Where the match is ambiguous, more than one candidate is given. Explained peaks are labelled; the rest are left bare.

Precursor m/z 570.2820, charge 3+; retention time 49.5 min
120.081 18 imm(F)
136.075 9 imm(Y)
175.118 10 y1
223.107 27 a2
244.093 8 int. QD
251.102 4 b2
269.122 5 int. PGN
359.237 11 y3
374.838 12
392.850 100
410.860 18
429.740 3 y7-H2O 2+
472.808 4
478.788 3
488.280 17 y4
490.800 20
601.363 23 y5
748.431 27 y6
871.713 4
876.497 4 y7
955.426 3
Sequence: SYQDPGNAQFLEAIR
Estimated probability: 99%
PTMs: none
Chemical formula: C75H113N21O25
Precursor error: +1.5 ppm
Explained intensity: 50%
Neutral mass: 1707.824 Da

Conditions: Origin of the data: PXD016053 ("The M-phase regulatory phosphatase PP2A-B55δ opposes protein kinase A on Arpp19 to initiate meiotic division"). Sample species: Xenopus laevis. The digest was prepared with trypsin. Spectra were acquired on Q Exactive Plus.